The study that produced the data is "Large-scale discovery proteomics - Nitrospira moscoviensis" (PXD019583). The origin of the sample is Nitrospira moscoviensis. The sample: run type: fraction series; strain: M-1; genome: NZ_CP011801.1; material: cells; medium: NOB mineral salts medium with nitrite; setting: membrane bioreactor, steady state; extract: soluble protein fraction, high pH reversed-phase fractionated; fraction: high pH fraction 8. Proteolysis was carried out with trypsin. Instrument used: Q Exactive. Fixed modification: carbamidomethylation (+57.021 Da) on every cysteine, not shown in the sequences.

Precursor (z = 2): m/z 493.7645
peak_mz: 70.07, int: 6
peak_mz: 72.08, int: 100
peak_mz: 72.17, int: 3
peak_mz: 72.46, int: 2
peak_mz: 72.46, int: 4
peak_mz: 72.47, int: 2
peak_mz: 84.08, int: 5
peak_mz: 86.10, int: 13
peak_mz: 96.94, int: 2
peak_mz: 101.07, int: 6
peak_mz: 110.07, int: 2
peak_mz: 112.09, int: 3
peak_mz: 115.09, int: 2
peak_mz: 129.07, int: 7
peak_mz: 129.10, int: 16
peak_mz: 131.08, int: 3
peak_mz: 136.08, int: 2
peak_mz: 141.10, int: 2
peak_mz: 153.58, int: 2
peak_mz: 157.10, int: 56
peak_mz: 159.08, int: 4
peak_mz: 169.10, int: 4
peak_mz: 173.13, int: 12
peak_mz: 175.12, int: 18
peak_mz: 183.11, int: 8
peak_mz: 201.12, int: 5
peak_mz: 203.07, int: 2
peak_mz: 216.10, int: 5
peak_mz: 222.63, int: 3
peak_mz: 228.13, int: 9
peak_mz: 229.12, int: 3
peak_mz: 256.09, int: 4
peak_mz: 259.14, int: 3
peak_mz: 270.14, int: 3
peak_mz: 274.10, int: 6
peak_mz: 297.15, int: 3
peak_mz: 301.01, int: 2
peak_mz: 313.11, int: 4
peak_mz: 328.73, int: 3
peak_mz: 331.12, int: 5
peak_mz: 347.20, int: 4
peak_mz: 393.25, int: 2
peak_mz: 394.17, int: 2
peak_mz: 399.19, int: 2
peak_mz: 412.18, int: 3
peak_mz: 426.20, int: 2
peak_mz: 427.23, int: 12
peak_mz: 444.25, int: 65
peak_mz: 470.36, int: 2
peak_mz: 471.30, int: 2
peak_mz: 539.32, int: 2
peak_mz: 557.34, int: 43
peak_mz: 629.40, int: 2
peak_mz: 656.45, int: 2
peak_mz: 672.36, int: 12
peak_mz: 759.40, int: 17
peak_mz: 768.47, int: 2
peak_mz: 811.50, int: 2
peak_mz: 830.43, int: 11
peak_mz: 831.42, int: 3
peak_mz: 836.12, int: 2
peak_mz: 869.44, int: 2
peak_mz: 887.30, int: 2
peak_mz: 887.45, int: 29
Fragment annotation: 175.12 (y1), 347.20 (y3), 444.25 (y4), 557.34 (y5), 672.36 (y6), 759.40 (y7), 830.43 (y8), 887.45 (y9), 157.10 (b2), 228.13 (b3), 259.14 (y2-NH3), 427.23 (y4-NH3), 869.44 (y9-H2O), 297.15 (b4-H2O), 412.18 (b5-H2O), 129.10 (a2), 101.07 (internal GA-CO), 129.07 (internal GA), 131.08 (internal AS-CO), 141.10 (internal PA-CO), 159.08 (internal AS), 169.10 (internal PA), 201.12 (internal DL-CO), 203.07 (internal SD), 216.10 (internal GAS), 229.12 (internal DL), 256.09 (internal ASD-H2O), 270.14 (internal PAT), 274.10 (internal ASD), 331.12 (internal GASD), 70.07 (imm. P), 72.08 (imm. V), 86.10 (imm. L/I), 112.09 (imm. R-NH3)
Sequence: VGASDLPATR - 99%
Explained intensity: 85% | Protein match: DUF3386 family protein (NITMOv2_2388, A0A0K2GCX5) | Species: Nitrospira moscoviensis